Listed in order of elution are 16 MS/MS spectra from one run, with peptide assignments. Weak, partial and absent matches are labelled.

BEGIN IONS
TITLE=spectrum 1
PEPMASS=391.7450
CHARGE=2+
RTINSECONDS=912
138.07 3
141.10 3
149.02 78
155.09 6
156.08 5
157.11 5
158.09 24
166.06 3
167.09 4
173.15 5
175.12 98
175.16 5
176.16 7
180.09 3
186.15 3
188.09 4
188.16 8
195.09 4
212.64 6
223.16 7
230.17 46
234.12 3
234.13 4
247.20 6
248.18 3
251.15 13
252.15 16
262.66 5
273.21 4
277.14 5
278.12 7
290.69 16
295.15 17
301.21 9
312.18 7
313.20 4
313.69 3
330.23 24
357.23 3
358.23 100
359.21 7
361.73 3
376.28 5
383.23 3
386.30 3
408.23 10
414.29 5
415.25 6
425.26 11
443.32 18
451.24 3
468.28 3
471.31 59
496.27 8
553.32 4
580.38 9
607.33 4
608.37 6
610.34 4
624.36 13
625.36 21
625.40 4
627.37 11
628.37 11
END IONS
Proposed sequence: unidentified

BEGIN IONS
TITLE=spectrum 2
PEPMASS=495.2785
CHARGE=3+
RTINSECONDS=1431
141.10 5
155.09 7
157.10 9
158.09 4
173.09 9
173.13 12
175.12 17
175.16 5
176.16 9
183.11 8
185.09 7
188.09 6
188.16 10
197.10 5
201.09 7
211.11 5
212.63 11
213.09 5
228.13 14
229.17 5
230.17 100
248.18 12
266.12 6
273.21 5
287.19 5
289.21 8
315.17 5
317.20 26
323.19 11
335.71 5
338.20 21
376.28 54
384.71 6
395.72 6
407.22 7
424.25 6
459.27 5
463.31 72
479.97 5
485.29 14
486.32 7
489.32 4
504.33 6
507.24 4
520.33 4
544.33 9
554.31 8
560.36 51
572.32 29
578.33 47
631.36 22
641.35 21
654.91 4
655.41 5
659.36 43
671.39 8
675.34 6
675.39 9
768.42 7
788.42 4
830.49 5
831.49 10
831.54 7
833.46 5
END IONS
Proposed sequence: (+229.16)-SPASSHQPSK(+229.16) [0.99]
Elemental formula: C58[13C]8H108N16[15N]2O20 | Cleavages seen: 7 of 9 | Source protein: GRIP and coiled-coil domain-containing protein 2 (Gcc2, Q8CHG3) | Taxon: Mus musculus
Ions assigned: intact tag (230.17), a1+ (289.21), b1+ (317.20), y4-H2O++ (335.71), y1+ (376.28), y2+ (463.31), b3+ (485.29), a4+ (544.33), b4-H2O+ (554.31), y3+ (560.36), b4+ (572.32), a5+ (631.36), b5-H2O+ (641.35), b5+ (659.36), y4-NH3+ (671.39)

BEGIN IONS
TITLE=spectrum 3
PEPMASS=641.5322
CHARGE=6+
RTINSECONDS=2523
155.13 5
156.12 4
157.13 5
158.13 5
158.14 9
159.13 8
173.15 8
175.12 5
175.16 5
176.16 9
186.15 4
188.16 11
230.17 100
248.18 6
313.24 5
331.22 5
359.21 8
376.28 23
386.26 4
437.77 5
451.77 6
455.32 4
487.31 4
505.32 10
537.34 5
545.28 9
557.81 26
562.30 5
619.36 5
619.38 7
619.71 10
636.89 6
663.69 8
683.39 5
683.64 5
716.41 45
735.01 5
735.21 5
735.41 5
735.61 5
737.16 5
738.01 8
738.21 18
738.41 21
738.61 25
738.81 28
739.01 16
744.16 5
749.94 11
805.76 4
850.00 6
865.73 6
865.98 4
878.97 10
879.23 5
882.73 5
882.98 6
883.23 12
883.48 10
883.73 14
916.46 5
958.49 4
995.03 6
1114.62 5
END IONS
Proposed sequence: (+229.16)-EGEK(+229.16)PDEK(+229.16)ESGDK(+229.16)PEAQK(+229.16)PNEK(+229.16) [0.99]
Elemental formula: C150[13C]24H285N35[15N]6O54 | Cleavages seen: 12 of 21 | Source protein: Hypoxia up-regulated protein 1 (Hyou1, Q9JKR6) | Taxon: Mus musculus
Ions assigned: intact tag (230.17), a1+ (331.22), b1+ (359.21), y1+ (376.28), b4++ (451.77), y2-H2O+ (487.31), y2+ (505.32), y5++ (537.34), b3+ (545.28), b6++ (557.81), y3+ (619.36), y10+++ (619.38), y10+++ iso1 (619.71), y7++ (636.89), b12+++ (663.69), y4+ (716.41), y9++ (749.94), b12++ (995.03), b6+ (1114.62)

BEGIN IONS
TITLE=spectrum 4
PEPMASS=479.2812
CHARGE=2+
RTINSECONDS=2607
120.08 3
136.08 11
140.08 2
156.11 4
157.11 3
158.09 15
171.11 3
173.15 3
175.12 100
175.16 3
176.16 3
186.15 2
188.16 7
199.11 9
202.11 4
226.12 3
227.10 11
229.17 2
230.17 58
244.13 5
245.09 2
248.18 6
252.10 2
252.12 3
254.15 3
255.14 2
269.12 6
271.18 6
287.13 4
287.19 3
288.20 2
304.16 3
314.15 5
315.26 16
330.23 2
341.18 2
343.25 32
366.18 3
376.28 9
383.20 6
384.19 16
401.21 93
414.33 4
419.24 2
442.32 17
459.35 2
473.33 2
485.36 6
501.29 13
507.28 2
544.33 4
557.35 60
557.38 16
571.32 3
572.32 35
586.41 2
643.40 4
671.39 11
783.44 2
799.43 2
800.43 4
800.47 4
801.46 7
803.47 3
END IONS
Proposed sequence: no peptide assigned

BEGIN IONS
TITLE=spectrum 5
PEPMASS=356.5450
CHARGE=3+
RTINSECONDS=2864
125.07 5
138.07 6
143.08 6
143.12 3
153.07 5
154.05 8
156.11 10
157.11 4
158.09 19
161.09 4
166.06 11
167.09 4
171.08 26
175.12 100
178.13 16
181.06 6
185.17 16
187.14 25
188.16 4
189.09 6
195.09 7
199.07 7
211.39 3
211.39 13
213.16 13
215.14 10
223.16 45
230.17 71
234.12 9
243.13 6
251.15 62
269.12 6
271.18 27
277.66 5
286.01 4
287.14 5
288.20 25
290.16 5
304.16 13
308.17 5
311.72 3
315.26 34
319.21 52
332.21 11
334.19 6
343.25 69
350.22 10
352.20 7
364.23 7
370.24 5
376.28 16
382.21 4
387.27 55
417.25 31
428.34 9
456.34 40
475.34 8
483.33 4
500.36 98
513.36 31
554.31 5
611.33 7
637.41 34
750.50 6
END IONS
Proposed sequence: no confident match

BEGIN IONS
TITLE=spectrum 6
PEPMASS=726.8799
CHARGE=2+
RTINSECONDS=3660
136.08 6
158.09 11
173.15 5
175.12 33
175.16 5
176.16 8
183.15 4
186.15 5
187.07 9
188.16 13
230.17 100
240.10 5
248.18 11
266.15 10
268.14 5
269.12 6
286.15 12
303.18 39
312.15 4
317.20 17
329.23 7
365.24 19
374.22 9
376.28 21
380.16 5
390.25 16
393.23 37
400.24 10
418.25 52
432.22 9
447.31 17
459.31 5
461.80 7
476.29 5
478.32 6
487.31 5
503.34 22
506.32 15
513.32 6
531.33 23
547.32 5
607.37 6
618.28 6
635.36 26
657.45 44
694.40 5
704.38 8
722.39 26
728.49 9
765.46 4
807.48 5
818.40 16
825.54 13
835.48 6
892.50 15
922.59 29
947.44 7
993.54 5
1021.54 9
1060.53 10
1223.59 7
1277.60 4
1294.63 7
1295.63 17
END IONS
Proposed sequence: (+229.16)-YLESLGEEQR [0.99]
Elemental formula: C60[13C]4H102N15[15N]O22 | Cleavages seen: 9 of 9 | Source protein: Nucleobindin-1 (Nucb1, Q02819) | Taxon: Mus musculus
Ions assigned: immonium Y (136.08), y1-NH3+ (158.09), y1+ (175.12), intact tag (230.17), y2-NH3+ (286.15), y2+ (303.18), a1+ (365.24), b1+ (393.23), y3+ (432.22), a2+ (478.32), b2+ (506.32), a3+ (607.37), y5+ (618.28), b3+ (635.36), a4+ (694.40), b4-H2O+ (704.38), b4+ (722.39), a5+ (807.48), y7+ (818.40), b5+ (835.48), b6+ (892.50), y8+ (947.44), a7+ (993.54), b7+ (1021.54), y9+ (1060.53)

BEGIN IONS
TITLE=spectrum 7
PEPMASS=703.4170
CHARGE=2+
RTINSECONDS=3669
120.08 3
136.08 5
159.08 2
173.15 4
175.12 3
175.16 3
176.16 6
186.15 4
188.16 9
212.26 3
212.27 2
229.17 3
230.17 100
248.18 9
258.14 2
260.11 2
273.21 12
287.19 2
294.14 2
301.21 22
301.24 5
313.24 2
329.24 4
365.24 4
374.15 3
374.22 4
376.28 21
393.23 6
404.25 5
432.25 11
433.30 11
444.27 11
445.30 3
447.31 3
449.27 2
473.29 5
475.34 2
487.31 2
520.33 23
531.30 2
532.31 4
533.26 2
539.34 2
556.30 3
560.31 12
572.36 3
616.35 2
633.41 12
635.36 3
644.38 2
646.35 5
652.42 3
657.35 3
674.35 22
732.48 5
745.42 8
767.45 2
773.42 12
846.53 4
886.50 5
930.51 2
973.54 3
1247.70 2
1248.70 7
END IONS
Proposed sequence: (+229.16)-AMQNVLSGK(+229.16) [0.99]
Elemental formula: C55[13C]8H110N14[15N]2O17S | Cleavages seen: 8 of 8 | Source protein: NADH dehydrogenase [ubiquinone] 1 alpha subcomplex subunit 2 (Ndufa2, Q9CQ75) | Taxon: Mus musculus
Ions assigned: intact tag (230.17), internal LSG (258.14), internal MQ (260.11), a1+ (273.21), b1+ (301.21), internal MQN (374.15), y1+ (376.28), a2+ (404.25), b2+ (432.25), y2+ (433.30), y3+ (520.33), a3+ (532.31), b3+ (560.31), y4+ (633.41), a4+ (646.35), b4+ (674.35), y5+ (732.48), a5+ (745.42), b5+ (773.42), y6+ (846.53), b6+ (886.50), b7+ (973.54)

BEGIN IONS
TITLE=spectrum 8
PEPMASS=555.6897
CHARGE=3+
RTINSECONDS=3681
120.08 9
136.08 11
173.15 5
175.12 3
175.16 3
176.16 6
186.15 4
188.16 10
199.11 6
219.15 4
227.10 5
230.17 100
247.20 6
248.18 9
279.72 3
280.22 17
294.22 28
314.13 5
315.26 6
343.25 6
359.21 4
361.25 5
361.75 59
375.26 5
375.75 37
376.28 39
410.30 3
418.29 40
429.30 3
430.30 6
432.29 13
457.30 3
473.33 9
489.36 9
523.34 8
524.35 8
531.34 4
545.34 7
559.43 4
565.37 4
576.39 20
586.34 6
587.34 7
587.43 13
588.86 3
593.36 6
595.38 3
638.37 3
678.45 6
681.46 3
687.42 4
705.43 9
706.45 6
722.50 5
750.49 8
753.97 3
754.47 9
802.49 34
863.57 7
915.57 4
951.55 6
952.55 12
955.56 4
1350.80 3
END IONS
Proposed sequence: (+229.16)-K(+229.16)YLPESLK(+229.16) [0.99]
Elemental formula: C70[13C]12H136N13[15N]3O19 | Cleavages seen: 7 of 7
Ions assigned: immonium Y (136.08), intact tag (230.17), b1++ (294.22), internal PES (314.13), b2++ (375.75), y1+ (376.28), b3++ (432.29), y2+ (489.36), b5++ (545.34), a1+ (559.43), y3+ (576.39), b1+ (587.43), b6++ (588.86), y4-H2O+ (687.42), y4+ (705.43), a2+ (722.50), b2+ (750.49), y5+ (802.49), b3+ (863.57), y6+ (915.57)

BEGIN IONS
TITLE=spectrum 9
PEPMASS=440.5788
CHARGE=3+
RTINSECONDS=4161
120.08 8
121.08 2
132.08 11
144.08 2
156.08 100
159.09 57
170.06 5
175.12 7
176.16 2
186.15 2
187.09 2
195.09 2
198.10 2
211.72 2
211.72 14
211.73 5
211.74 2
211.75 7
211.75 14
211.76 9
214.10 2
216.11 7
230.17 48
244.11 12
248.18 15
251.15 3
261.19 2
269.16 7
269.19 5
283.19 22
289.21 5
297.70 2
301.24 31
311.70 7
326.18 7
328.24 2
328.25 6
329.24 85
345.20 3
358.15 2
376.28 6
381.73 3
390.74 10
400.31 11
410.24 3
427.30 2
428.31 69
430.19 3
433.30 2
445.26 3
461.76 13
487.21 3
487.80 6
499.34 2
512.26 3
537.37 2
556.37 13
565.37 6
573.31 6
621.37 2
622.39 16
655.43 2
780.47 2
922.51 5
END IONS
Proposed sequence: (+229.16)-VVHGWWGIH [0.99]
Elemental formula: C62[13C]4H91N16[15N]O12 | Cleavages seen: 8 of 8 | Source protein: Starch-binding domain-containing protein 1 (Stbd1, Q8C7E7) | Taxon: Mus musculus
Ions assigned: y1+ (156.08), immonium W (159.09), internal HG (195.09), internal GW-CO (216.11), intact tag (230.17), internal GW (244.11), y2-H2O+ (251.15), y2+ (269.16), b3++ (283.19), a1+ (301.24), b4++ (311.70), y3+ (326.18), b1+ (329.24), a2+ (400.31), b2+ (428.31), internal GWW (430.19), internal GWWG (487.21), y4+ (512.26), a3+ (537.37), b3+ (565.37), b4+ (622.39)

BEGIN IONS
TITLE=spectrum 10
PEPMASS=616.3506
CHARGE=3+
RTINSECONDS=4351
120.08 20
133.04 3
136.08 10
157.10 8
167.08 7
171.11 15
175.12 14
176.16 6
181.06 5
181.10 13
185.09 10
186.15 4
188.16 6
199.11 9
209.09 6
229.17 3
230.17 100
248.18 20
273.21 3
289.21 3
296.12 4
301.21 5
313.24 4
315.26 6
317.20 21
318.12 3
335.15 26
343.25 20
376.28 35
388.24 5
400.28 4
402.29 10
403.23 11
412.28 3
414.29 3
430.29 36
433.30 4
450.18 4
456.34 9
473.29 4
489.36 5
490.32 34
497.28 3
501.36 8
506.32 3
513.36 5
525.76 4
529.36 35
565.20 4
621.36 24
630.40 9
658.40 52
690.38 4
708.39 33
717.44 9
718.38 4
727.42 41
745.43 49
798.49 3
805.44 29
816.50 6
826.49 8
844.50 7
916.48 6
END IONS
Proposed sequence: (+229.16)-SLVESVPTPSMNK(+229.16) [0.99]
Elemental formula: C75[13C]8H141N17[15N]2O25S | Cleavages seen: 11 of 12 | Source protein: Inorganic pyrophosphatase 2, mitochondrial (Ppa2, Q91VM9) | Taxon: Mus musculus
Ions assigned: internal PS-CO (157.10), internal PS-H2O (167.08), internal PT-CO (171.11), internal PT-H2O (181.10), internal PS (185.09), internal PT (199.11), intact tag (230.17), a1+ (289.21), b1+ (317.20), y1+ (376.28), a2+ (402.29), y5++ (403.23), b2-H2O+ (412.28), b2+ (430.29), y2-NH3+ (473.29), y2+ (490.32), a3+ (501.36), b3+ (529.36), y3+ (621.36), a4+ (630.40), b4+ (658.40), y4-H2O+ (690.38), y4+ (708.39), a5+ (717.44), b5-H2O+ (727.42), b5+ (745.43), y5+ (805.44), a6+ (816.50), b6-H2O+ (826.49), b6+ (844.50)

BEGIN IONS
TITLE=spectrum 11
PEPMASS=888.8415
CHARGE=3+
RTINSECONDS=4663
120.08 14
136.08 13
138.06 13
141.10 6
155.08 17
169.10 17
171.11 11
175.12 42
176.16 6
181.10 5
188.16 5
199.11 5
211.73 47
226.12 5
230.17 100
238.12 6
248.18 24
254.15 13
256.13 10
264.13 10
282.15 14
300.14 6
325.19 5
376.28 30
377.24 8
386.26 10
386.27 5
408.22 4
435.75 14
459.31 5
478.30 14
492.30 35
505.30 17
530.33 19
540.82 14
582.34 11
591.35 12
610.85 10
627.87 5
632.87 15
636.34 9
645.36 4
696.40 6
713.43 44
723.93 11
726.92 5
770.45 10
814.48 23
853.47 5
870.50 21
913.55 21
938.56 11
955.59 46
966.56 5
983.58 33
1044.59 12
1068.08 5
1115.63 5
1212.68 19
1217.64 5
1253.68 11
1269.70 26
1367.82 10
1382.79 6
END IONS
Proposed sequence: (+229.16)-RPASTAGLPTTLGPAMVTPGVATIR [0.99]
Elemental formula: C114[13C]4H203N32[15N]O34S | Cleavages seen: 14 of 24 | Source protein: Protein MTSS 1 (Mtss1, Q8R1S4) | Taxon: Mus musculus
Ions assigned: y1+ (175.12), internal GPA (226.12), intact tag (230.17), internal PAS-H2O (238.12), internal PGV (254.15), internal PAS (256.13), internal PAM (300.14), internal PGVA (325.19), b1+ (386.27), b7++ (435.75), b8++ (492.30), b9++ (540.82), b10-H2O++ (582.34), b10++ (591.35), b11-H2O++ (632.87), y7-NH3+ (696.40), y7+ (713.43), b13++ (726.92), y8+ (814.48), b7-NH3+ (853.47), b7+ (870.50), y9+ (913.55), a8+ (955.59), b8-NH3+ (966.56), b8+ (983.58), y10+ (1044.59), y11+ (1115.63), y12+ (1212.68), y13+ (1269.70), y14+ (1382.79)

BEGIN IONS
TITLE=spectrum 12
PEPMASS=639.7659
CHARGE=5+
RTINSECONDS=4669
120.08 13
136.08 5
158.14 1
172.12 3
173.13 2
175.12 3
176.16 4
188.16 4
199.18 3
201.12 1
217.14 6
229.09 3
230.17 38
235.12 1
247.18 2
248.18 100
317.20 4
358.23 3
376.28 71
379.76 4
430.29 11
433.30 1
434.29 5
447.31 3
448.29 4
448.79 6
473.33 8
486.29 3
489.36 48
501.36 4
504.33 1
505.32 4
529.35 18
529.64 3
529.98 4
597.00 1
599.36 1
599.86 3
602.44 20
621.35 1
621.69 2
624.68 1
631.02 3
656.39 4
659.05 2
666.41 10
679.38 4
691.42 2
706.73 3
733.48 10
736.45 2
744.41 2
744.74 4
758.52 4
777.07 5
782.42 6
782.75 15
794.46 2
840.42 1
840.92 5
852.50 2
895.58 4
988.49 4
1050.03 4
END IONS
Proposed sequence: unassigned

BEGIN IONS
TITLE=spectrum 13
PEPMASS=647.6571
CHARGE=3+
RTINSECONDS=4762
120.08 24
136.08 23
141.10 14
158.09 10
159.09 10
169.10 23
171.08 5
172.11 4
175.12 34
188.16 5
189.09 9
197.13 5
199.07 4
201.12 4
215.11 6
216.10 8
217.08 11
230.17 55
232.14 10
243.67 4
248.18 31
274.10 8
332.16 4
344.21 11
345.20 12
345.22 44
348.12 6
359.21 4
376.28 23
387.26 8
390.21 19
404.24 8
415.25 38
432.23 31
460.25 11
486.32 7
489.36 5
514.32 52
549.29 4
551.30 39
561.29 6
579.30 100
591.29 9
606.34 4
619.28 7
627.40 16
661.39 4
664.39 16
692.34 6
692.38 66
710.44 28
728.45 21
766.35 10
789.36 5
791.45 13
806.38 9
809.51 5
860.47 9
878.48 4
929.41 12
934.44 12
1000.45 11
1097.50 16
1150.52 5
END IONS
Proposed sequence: (+229.16)-DSFIVSEGANTMDIGR [0.99]
Elemental formula: C79[13C]4H134N21[15N]O29S | Cleavages seen: 14 of 15 | Source protein: 2-hydroxyacyl-CoA lyase 1 (Hacl1, Q9QXE0) | Taxon: Mus musculus
Ions assigned: immonium F (120.08), y1-NH3+ (158.09), y1+ (175.12), internal SE-CO (189.09), internal SE-H2O (199.07), y2-NH3+ (215.11), internal NT (216.10), internal SE (217.08), intact tag (230.17), y2+ (232.14), internal SEG (274.10), b1+ (345.20), y3+ (345.22), internal TMD (348.12), a2+ (404.24), b2+ (432.23), y4+ (460.25), a3+ (551.30), b3-H2O+ (561.29), b3+ (579.30), y5+ (591.29), a4+ (664.39), y6+ (692.34), b4+ (692.38), y7-NH3+ (789.36), b5+ (791.45), y7+ (806.38), b6-H2O+ (860.47), b6+ (878.48), y9+ (934.44), y11+ (1150.52)

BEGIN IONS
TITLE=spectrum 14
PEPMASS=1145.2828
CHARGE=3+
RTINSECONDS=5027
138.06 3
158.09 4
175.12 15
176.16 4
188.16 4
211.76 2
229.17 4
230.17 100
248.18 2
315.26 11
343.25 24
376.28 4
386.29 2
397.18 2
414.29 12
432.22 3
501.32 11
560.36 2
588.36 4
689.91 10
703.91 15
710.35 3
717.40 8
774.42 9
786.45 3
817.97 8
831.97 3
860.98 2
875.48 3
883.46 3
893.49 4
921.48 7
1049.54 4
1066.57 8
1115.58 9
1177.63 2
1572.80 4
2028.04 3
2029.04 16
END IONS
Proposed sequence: (+229.16)-LASSEGFQK(+229.16)PSASLSQLESQNQLLQER [0.99]
Elemental formula: C142[13C]8H247N39[15N]2O50 | Cleavages seen: 14 of 26 | Source protein: Cingulin (Cgn, P59242) | Taxon: Mus musculus
Ions assigned: y1-NH3+ (158.09), y1+ (175.12), intact tag (230.17), a1+ (315.26), b1+ (343.25), a2+ (386.29), b2+ (414.29), y3+ (432.22), b3+ (501.32), a4+ (560.36), b4+ (588.36), b9++ (703.91), b5+ (717.40), b6+ (774.42), y6+ (786.45), y7-NH3+ (883.46), a7+ (893.49), b7+ (921.48), b8+ (1049.54), y9+ (1115.58), y13+ (1572.80), y18+ (2028.04)

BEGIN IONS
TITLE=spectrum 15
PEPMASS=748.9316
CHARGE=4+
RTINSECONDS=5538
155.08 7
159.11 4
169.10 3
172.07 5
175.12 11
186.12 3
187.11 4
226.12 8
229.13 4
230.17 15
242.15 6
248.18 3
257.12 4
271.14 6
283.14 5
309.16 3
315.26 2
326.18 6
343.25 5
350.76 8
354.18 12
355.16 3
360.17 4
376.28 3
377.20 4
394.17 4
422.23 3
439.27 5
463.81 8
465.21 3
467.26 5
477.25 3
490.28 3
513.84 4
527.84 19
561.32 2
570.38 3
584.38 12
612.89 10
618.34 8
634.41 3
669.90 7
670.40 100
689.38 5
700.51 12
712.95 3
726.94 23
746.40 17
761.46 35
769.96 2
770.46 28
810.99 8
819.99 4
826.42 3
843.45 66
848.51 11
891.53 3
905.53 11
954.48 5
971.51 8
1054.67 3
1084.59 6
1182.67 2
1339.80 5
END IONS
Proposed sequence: (+229.16)-LK(+229.16)PEQLGDISVGNVLQPGAGAIMAR [0.99]
Elemental formula: C126[13C]8H228N34[15N]2O38S | Cleavages seen: 22 of 24 | Source protein: 3-ketoacyl-CoA thiolase B, peroxisomal (Acaa1b, Q8VCH0) | Taxon: Mus musculus
Ions assigned: internal PG (155.08), internal SV-CO (159.11), internal SV-H2O (169.10), internal GN (172.07), y1+ (175.12), internal SV (187.11), internal QP (226.12), y2-NH3+ (229.13), intact tag (230.17), internal QL (242.15), internal GAGA (257.12), internal VGN (271.14), internal QPG (283.14), a1+ (315.26), b1+ (343.25), b2++ (350.76), internal QPGA (354.18), internal PEQ (355.16), y3-NH3+ (360.17), y3+ (377.20), y9++ (422.23), b4++ (463.81), internal PGAGAI (467.26), y4+ (490.28), b5++ (527.84), y5+ (561.32), b6++ (584.38), b7++ (612.89), y6+ (618.34), b8++ (670.40), y7+ (689.38), b2+ (700.51), b9++ (726.94), y8+ (746.40), b10-H2O++ (761.46), b10++ (770.46), b11-H2O++ (810.99), b11++ (819.99), y9-NH3+ (826.42), y9+ (843.45), b12++ (848.51), b13++ (905.53), y10-NH3+ (954.48), y10+ (971.51), b5+ (1054.67), y11+ (1084.59), b8+ (1339.80)

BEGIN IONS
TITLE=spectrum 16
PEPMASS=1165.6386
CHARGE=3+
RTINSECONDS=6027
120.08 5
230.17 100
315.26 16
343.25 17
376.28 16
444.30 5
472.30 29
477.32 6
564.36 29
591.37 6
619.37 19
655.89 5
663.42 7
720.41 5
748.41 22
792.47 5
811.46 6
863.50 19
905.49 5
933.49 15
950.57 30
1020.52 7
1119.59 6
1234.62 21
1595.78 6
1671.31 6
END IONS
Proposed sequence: (+229.16)-IEFEGQSVDFVDPNK(+229.16)QNLIAEVSTK(+229.16) [0.99]
Elemental formula: C148[13C]12H255N34[15N]3O49 | Cleavages seen: 15 of 24 | Source protein: Carbamoyl-phosphate synthase [ammonia], mitochondrial (Cps1, Q8C196) | Taxon: Mus musculus
Ions assigned: immonium F (120.08), intact tag (230.17), a1+ (315.26), b1+ (343.25), y1+ (376.28), a2+ (444.30), b2+ (472.30), y2+ (477.32), y3+ (564.36), a3+ (591.37), b3+ (619.37), y4+ (663.42), a4+ (720.41), b4+ (748.41), y5+ (792.47), internal PNK(+229.16)QN (811.46), y6+ (863.50), a6+ (905.49), b6+ (933.49), y13++ (950.57), b7+ (1020.52), b8+ (1119.59), b9+ (1234.62), b12+ (1595.78)

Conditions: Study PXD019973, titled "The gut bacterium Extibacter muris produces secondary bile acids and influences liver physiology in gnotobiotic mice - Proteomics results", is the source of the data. Biological source: Mus musculus. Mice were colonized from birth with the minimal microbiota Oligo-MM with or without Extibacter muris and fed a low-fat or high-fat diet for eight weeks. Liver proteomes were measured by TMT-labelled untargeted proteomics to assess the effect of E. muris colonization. Recorded for this sample: material: liver. Enzyme used for proteolysis: trypsin. Mass spectrometer: Q Exactive HF.